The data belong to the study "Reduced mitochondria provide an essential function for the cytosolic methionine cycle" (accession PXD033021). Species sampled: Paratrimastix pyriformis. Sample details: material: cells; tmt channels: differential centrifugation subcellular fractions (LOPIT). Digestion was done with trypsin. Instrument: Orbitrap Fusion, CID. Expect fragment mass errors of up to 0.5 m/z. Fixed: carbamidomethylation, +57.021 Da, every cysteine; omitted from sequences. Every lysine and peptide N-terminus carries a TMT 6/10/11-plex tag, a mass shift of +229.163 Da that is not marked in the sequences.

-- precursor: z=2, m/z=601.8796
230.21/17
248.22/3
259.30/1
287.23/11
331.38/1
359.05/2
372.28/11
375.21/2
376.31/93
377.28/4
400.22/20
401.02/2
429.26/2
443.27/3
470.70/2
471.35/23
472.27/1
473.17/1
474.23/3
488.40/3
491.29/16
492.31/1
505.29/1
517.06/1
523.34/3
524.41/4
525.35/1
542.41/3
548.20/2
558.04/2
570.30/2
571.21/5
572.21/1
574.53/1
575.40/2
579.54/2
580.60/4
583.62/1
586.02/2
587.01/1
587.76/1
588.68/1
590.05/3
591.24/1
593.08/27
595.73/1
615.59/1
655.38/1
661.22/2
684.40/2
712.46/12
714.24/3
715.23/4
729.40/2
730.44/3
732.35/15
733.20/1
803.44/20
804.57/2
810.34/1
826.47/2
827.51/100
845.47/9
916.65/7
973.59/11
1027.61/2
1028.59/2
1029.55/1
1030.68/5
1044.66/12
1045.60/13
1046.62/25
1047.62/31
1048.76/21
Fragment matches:
- y1, 376.31
- y2, 491.29
- y4, 732.35
- y5, 803.44
- y6, 916.65
- b1, 287.23
- b2, 400.22
- b3, 471.35
- b5, 712.46
- b6, 827.51
- y2-NH3, 474.23
- a2, 372.28
- a3, 443.27
- a5, 684.40
- precursor-H2O(2+), 593.08
- y1+i, 377.28
- b3+i, 472.27
- y2+i, 492.31
- y4+i, 733.20
- y5+i, 804.57
Proposed sequence: GLAQLDK
Estimated confidence: 0.95
Modified residues: only the fixed ones
Precursor mass error: +0.9 ppm
Share of listed intensity explained: 61%
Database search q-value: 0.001
Stretches of unproven order: Q4-L5